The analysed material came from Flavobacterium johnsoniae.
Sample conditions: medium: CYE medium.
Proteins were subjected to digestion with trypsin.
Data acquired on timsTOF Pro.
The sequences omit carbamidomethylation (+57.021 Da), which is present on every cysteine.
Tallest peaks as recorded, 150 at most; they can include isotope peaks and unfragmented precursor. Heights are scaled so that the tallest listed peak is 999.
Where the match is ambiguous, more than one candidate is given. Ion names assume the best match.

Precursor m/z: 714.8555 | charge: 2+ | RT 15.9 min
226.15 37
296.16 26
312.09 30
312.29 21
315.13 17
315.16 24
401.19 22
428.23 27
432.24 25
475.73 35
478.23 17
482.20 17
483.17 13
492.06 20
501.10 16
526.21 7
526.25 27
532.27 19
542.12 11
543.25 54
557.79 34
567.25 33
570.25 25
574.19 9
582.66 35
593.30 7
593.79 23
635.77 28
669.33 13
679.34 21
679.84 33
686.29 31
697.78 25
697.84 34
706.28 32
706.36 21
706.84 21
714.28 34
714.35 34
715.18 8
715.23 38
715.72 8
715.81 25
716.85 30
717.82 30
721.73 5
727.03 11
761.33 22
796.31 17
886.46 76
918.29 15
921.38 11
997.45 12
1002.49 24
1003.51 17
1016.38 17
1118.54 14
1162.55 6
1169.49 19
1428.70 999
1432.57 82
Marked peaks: 1428.70 is precursor, 886.46 is y8, 543.25 is b5, 557.79 is y10^2, 679.84 is y12^2 13C, 432.24 is y4, 679.34 is y12^2, 315.13 is b3, 997.45 is b9, 526.21 is b5-NH3
Best match: ANELDPKNDDVAK, 0.90
Molecular formula: C59H97N17O24 | Error: +5.0 ppm | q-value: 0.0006 | Neutral mass: 1427.696 Da | Residues whose order the peaks leave open: N2-E3, L4-D5, P6-D9, D10-K13